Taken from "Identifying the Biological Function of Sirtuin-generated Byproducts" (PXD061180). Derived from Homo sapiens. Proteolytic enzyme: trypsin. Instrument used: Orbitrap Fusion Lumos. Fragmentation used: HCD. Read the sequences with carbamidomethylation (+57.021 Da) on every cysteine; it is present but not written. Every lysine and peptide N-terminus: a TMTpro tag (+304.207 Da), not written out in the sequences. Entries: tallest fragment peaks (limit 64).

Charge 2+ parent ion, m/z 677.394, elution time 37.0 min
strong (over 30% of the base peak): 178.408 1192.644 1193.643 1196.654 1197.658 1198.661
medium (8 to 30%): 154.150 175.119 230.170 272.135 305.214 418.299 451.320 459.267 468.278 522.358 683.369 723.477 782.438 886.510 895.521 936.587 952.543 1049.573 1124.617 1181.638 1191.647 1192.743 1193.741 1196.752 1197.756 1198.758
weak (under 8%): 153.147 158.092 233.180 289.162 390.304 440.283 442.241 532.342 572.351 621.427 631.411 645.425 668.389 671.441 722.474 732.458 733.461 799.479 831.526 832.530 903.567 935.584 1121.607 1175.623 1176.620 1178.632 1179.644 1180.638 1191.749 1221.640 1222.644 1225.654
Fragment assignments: 175.12 = y1, 289.16 = y3, 459.27 = y5, 572.35 = y6, 799.48 = y8, 886.51 = y9, 468.28 = b1, 683.37 = b3, 782.44 = b4, 895.52 = b5, 952.54 = b6, 158.09 = y1-NH3, 272.14 = y3-NH3, 442.24 = y5-NH3, 440.28 = a1, 668.39 = precursor-H2O++, 305.21 = cleaved tag
Peptide candidates:
1) YSQVLGLGGR	0.99
Molecular formula: C54[13C]7H101N15[15N]2O17
Calculated monoisotopic mass: 1352.7737 Da
Intensity explained: 18%
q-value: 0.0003
Observed mass: 1352.773 Da
Order not fixed by the main ion series: none
Probable second peptide in the scan: INVTVAK, 2+, precursor 676.94. Ions: 451.32 = y1, 522.36 = y2, 532.34 = b2, 621.43 = y3, 631.41 = b3, 722.47 = y4, 732.46 = b4, 831.53 = b5, 935.58 = y6